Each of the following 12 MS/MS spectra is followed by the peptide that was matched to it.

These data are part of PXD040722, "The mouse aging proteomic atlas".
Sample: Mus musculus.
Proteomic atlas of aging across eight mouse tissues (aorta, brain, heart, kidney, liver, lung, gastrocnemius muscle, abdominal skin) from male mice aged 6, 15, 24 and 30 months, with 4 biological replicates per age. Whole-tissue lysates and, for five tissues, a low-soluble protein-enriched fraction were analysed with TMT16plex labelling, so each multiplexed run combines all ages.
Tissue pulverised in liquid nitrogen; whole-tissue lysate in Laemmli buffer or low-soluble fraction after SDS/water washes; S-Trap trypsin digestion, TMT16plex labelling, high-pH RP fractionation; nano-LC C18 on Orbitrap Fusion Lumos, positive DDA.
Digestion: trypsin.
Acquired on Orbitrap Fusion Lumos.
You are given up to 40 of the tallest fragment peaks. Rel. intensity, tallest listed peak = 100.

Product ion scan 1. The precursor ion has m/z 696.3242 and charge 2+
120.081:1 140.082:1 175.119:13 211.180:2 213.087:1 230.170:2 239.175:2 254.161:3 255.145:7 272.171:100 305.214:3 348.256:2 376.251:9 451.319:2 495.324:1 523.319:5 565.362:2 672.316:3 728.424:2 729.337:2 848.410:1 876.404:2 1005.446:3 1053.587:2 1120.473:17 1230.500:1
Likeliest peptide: [+304.2071]-AFC[+45.9877]GFEDPR
Confidence: 90%
Lower-ranked matches: none in contention
Marked peaks:
Imm-F	120.081
y1	175.119
int. DP	213.087
y2-H2O	254.161
y2-NH3	255.145
y2	272.171
whole tag	305.214
a1	348.256
b1	376.251
a2	495.324
b2	523.319
b3	672.316
b4	729.337
a5	848.410
b5	876.404
b6	1005.446
b7	1120.473

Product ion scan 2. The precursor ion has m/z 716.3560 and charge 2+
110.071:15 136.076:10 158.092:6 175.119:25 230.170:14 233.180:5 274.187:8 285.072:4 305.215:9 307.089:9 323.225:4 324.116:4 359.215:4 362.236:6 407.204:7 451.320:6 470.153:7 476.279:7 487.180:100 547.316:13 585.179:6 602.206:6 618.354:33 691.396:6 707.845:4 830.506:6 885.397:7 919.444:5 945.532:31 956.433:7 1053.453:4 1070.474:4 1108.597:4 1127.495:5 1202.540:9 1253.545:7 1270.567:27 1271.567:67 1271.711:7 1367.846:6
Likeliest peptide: [+304.2071]-GNAAVLDYC[+45.9877]R
Confidence: 90%
Lower-ranked matches: none in contention
Marked peaks:
Imm-Y	136.076
y1-NH3	158.092
y1	175.119
whole tag	305.215
y2-NH3	307.089
y2	324.116
b1	362.236
y3-NH3	470.153
b2	476.279
y3	487.180
b3	547.316
y4-NH3	585.179
y4	602.206
b4	618.354
p-NH3 2+	707.845
b6	830.506
y7	885.397
b7	945.532
y8	956.433
y9-NH3	1053.453
y9	1070.474
b8	1108.597

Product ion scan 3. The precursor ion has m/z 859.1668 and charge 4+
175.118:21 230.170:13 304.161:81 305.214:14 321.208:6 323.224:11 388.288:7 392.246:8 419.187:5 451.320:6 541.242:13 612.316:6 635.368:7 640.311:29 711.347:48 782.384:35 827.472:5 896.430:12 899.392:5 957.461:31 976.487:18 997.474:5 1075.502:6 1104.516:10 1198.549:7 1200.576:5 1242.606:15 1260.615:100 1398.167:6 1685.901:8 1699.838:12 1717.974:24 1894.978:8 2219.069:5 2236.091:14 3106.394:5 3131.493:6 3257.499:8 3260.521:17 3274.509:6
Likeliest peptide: [+304.2071]-SC[+45.9877]VAANTSNPEDSK[+304.2071]DPASLETSRDER
Confidence: 90%
Lower-ranked matches: none in contention
Marked peaks:
y1	175.118
y2	304.161
whole tag	305.214
b1	392.246
y3	419.187
b2	541.242
a3	612.316
int. DSK[+304.2071]	635.368
b3	640.311
b4	711.347
b5	782.384
b6	896.430
int. PEDSK[+304.2071]D	976.487
b7	997.474
y9-NH3	1075.502
b9	1198.549
y11-H2O	1242.606
y11	1260.615
y14	1894.978
y17-NH3	2219.069
y17	2236.091

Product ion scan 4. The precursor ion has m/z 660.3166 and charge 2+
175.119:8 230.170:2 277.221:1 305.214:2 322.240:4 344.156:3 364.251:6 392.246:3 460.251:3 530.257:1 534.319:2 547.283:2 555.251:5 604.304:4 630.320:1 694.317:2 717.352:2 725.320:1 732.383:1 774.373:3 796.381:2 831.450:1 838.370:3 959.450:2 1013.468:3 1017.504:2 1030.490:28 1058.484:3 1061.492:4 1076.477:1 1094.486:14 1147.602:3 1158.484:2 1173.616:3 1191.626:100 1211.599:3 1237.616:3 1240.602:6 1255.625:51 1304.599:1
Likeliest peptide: [TMTpro]-SM[Oxidation]SM[Oxidation]SVGER
Confidence: 90%
Lower-ranked matches: none in contention
Marked peaks:
y1	175.119
whole tag	305.214
y3-NH3	344.156
a1	364.251
b1	392.246
y4	460.251
y5-NH3	530.257
y5	547.283
y6-CH4SO	630.320
y6	694.317
y7-CH4SO	717.352
b5-CH4SO	796.381
b6	959.450

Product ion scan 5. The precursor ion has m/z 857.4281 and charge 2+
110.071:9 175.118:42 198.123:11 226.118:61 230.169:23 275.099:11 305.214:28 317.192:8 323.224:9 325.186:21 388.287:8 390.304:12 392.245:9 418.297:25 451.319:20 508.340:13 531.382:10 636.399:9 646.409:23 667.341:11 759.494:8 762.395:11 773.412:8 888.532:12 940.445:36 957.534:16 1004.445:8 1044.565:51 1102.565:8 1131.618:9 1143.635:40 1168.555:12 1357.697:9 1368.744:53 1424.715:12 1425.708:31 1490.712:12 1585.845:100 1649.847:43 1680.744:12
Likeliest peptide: [TMTpro]-LLDLENENM[Oxidation]M[Oxidation]R
Confidence: 99%
Lower-ranked matches: none in contention
Marked peaks:
y1	175.118
whole tag	305.214
a1	390.304
b1	418.297
b2	531.382
b3	646.409
b4	759.494
b5	888.532
y8-CH4SO	1004.445
b7	1131.618

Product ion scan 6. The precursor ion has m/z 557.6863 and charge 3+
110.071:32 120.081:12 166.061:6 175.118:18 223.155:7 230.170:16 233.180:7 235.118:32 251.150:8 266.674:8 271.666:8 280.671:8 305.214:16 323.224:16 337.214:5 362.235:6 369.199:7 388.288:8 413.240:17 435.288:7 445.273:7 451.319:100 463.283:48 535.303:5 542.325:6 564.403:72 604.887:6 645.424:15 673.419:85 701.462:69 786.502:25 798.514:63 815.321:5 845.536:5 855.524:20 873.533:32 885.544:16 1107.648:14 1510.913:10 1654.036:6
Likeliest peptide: [TMTpro]-GTPLISPHIK[TMTpro]
Confidence: 99%
Lower-ranked matches: none in contention
Marked peaks:
Imm-H	110.071
int. HI-CO	223.155
int. PH	235.118
int. HI	251.150
whole tag	305.214
b1	362.235
a2	435.288
b2-H2O	445.273
y1	451.319
b2	463.283
b3-H2O	542.325
y2	564.403
y8 2+	604.887
a4	645.424
b4	673.419
y3	701.462
b5	786.502
y4	798.514
a6	845.536
b6-H2O	855.524
b6	873.533
y5	885.544
b8	1107.648

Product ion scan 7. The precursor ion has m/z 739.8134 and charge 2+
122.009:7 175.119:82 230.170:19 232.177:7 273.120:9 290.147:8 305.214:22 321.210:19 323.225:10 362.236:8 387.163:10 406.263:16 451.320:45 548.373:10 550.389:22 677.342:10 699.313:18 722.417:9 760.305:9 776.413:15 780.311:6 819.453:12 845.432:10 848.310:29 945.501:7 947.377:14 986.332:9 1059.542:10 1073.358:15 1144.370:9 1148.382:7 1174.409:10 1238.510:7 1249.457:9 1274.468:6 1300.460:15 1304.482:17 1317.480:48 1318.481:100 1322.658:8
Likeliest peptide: [+304.2071]-TSGC[+45.9877]C[+45.9877]VQNDR
Confidence: 90%
Lower-ranked matches: none in contention
Marked peaks:
y1	175.119
y2-NH3	273.120
y2	290.147
whole tag	305.214
y3-NH3	387.163
b1	406.263
b4	699.313
y6	780.311
b5	848.310
b6	947.377
y8	986.332
y9	1073.358

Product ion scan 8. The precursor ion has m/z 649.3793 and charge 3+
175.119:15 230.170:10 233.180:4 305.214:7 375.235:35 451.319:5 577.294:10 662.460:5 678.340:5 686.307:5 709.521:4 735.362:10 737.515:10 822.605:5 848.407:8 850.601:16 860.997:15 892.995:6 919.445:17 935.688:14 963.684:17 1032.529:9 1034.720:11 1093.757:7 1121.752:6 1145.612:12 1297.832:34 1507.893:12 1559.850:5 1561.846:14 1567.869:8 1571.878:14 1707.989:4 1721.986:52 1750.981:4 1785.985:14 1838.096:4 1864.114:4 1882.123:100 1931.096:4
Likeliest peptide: [TMTpro]-K[TMTpro]LIASM[Oxidation]TSDSLR
Confidence: 99%
Lower-ranked matches: none in contention
Marked peaks:
y1	175.119
whole tag	305.214
y3	375.235
y5	577.294
y6	678.340
a1	709.521
b1	737.515
a2	822.605
y8-CH4SO	848.407
b2	850.601
y9-CH4SO	919.445
a3	935.688
b3	963.684
y10-CH4SO	1032.529
b4	1034.720
a5	1093.757
b5	1121.752
y11-CH4SO	1145.612
b9-CH4SO	1507.893

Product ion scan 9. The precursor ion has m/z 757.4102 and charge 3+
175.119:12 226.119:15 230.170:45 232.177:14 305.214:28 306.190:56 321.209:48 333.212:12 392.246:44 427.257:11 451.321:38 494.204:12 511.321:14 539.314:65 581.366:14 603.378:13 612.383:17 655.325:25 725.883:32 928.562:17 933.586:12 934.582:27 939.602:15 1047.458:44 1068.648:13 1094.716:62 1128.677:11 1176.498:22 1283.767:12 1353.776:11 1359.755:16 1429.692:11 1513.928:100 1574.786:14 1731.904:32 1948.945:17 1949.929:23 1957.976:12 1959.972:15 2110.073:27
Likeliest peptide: [+304.2071]-SFPC[+45.9877]FDEPNK[+304.2071]K[+304.2071]
Confidence: 90%
Lower-ranked matches: none in contention
Marked peaks:
whole tag	305.214
b1	392.246
y1	451.321
a2	511.321
b2	539.314
y5-H2O 2+	603.378
y5 2+	612.383
b6	1047.458
y4	1094.716
b7	1176.498
y9	1731.904

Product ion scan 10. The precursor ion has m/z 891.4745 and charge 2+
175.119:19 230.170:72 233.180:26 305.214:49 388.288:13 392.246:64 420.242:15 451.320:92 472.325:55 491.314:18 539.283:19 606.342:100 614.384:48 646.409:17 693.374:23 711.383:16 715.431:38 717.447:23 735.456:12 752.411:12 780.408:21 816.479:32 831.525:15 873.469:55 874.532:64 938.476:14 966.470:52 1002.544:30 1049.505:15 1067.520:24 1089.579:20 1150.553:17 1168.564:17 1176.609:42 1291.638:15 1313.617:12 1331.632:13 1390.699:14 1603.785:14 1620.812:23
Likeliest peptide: [TMTpro]-SVDSSGETTYK[TMTpro]
Confidence: 99%
Lower-ranked matches: none in contention
Marked peaks:
whole tag	305.214
b1	392.246
y1	451.320
b2	491.314
b3	606.342
y2	614.384
b4	693.374
y3	715.431
a5	752.411
b5	780.408
y4	816.479
a7	938.476
b7	966.470
y6	1002.544
b8-H2O	1049.505
b8	1067.520
y7	1089.579
b9-H2O	1150.553
b9	1168.564
y8	1176.609
y9	1291.638
b10-H2O	1313.617
b10	1331.632
y10	1390.699

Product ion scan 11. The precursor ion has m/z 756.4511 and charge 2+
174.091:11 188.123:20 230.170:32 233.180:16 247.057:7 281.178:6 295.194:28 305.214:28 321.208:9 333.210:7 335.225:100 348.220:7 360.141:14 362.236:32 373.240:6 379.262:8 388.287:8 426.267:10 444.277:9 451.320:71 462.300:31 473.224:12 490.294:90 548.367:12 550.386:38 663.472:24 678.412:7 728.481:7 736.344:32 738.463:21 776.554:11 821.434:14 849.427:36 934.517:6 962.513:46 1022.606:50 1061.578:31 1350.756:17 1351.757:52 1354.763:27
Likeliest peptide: [+304.2071]-GQPC[+45.9877]ILVK[+304.2071]
Confidence: 90%
Lower-ranked matches: none in contention
Marked peaks:
int. PC[+45.9877]	247.057
whole tag	305.214
int. PC[+45.9877]I	360.141
b1	362.236
y1	451.320
a2	462.300
int. PC[+45.9877]IL	473.224
b2	490.294
y2	550.386
y3	663.472
b4	736.344
y4	776.554
a5	821.434
b5	849.427
a6	934.517
b6	962.513
y6	1022.606
b7	1061.578

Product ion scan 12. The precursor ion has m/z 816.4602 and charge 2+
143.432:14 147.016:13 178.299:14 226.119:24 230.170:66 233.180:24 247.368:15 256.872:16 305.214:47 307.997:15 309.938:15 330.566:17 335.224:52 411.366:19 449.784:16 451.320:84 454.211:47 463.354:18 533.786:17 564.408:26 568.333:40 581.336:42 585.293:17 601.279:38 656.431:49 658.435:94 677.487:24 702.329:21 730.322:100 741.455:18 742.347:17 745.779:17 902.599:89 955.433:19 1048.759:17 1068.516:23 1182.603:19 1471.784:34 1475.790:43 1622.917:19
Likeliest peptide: [+304.2071]-C[+45.9877]FEPQLLK[+304.2071]
Confidence: 90%
Lower-ranked matches: none in contention
Marked peaks:
whole tag	305.214
y1	451.320
b1	454.211
y2	564.408
b2	601.279
y3	677.487
a3	702.329
b3	730.322
y5	902.599
b5	955.433
b6	1068.516